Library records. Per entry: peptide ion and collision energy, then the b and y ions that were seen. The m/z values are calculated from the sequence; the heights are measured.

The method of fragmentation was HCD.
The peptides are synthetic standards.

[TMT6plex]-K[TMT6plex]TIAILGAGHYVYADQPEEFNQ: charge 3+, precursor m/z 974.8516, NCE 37
147.076	220	y_1
261.119	230	y_2
294.218	10	b_1++
344.742	40	b_2++
401.284	90	b_3++
408.188	40	y_3
436.802	200	b_4++
493.344	220	b_5++
549.886	200	b_6++
578.397	210	b_7++
587.428	100	b_1
613.915	240	b_8++
642.426	699	b_9++
688.476	70	b_2
710.956	999	b_10++
763.326	50	y_6
792.487	519	b_11++
801.560	60	b_3
842.022	400	b_12++
872.597	130	b_4
923.553	130	b_13++
959.072	60	b_14++
985.681	150	b_5
1016.585	240	b_15++
1080.615	90	b_16++
1098.765	110	b_6
1155.786	60	b_7
1193.662	10	b_18++
1226.824	80	b_8
1283.845	190	b_9
1420.904	10	b_10

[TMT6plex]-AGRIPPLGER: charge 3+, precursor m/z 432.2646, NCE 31
175.119	450	y_1
257.669	999	b_3++
286.164	70	y_5++
301.207	50	b_1
314.211	110	b_4++
334.690	310	y_6++
358.229	60	b_2
361.183	60	y_3
362.737	60	b_5++
411.263	50	b_6++
467.805	120	b_7++
474.267	70	y_4
496.316	190	b_8++
497.793	30	y_9++
514.330	40	b_3
560.837	380	b_9++
571.320	549	y_5
668.373	579	y_6
781.457	130	y_7
937.558	10	y_8

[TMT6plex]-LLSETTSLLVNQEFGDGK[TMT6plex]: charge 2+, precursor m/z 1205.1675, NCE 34
343.254	430	b_1
376.276	250	y_1
433.297	999	y_2
456.338	440	b_2
543.370	130	b_3
605.346	280	y_4
672.413	250	b_4
752.414	350	y_5
773.461	130	b_5
874.508	230	b_6
881.457	180	y_6
961.540	190	b_7
1074.624	240	b_8
1123.558	310	y_8
1187.708	360	b_9
1222.627	200	y_9
1286.777	260	b_10
1335.711	180	y_10

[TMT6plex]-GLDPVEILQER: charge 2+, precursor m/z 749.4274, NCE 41
175.119	340	y_1
287.192	220	b_1
304.162	50	y_2
400.276	160	b_2
432.220	40	y_3
515.303	999	b_3
545.304	50	y_4
612.355	120	b_4
658.388	170	y_5
711.424	120	b_5
787.431	40	y_6
840.466	320	b_6
886.499	20	y_7
953.551	70	b_7
983.552	759	y_8
1066.635	30	b_8
1098.579	20	y_9

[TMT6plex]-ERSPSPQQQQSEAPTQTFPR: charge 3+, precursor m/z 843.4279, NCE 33
175.119	133	y_1
258.161	67	b_2++
272.172	333	y_2
301.677	67	b_3++
359.213	67	b_1
393.719	200	b_5++
419.240	133	y_3
423.727	200	y_7++
506.275	333	b_7++
515.314	67	b_2
520.288	133	y_4
570.304	666	b_8++
602.346	67	b_3
634.333	932	b_9++
648.346	67	y_5
698.363	799	b_10++
741.879	333	b_11++
749.394	133	y_6
786.431	200	b_5
806.400	999	b_12++
823.400	67	y_14++
841.918	932	b_13++
846.447	999	y_7
871.926	133	y_15++
917.484	533	y_8
940.969	67	b_15++
1011.542	133	b_7
1046.526	266	y_9
1129.056	67	b_18++
1133.559	400	y_10
1139.601	67	b_8
1261.617	200	y_11
1389.676	67	y_12

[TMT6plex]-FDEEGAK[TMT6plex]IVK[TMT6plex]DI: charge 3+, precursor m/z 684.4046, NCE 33
377.239	238	b_1
492.266	809	b_2
587.402	190	y_6++
604.387	285	y_3
618.337	523	b_7++
621.308	238	b_3
622.921	143	y_7++
651.431	999	y_8++
674.879	571	b_8++
703.455	381	y_4
715.953	523	y_9++
724.414	333	b_9++
750.351	428	b_4
780.474	951	y_10++
807.372	48	b_5
816.539	238	y_5
837.988	381	y_11++
878.409	95	b_6

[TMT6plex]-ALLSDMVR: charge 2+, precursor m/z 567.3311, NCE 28
175.119	400	y_1
274.187	30	y_2
301.207	140	b_1
405.228	979	y_3
414.291	130	b_2
527.375	100	b_3
607.287	60	y_5
614.407	30	b_4
720.371	90	y_6
729.434	999	b_5
833.455	130	y_7
860.475	300	b_6
959.543	220	b_7

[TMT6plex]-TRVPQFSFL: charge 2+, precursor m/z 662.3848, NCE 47
132.102	226	y_1
279.170	451	y_2
331.218	354	b_1
342.224	322	b_4++
406.253	999	b_5++
479.787	193	b_6++
487.319	677	b_2
523.303	97	b_7++
586.387	129	b_3
683.440	226	b_4
738.382	64	y_6
811.499	258	b_5
1045.599	32	b_7

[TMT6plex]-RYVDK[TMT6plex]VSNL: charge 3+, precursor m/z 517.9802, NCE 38
132.102	125	y_1
193.639	125	b_1++
246.145	125	y_2
275.171	62	b_2++
382.219	999	b_4++
386.271	62	b_1
560.848	187	b_5++
610.382	125	b_6++
653.898	125	b_7++
710.919	187	b_8++
763.430	187	b_4
789.503	187	y_5

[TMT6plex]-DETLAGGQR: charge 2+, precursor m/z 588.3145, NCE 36
175.119	999	y_1
345.197	519	b_1
474.240	400	b_2
488.258	170	y_5
575.287	490	b_3
688.371	959	b_4
702.389	500	y_7
759.409	689	b_5
816.430	569	b_6
831.432	919	y_8
873.452	519	b_7
1001.510	230	b_8

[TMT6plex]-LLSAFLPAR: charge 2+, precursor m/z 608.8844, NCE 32
175.119	719	y_1
246.156	20	y_2
343.209	230	y_3
343.254	709	b_1
456.338	360	b_2
543.370	170	b_3
603.361	110	y_5
614.407	330	b_4
674.398	150	y_6
761.476	999	b_5
971.613	30	b_7
1042.650	230	b_8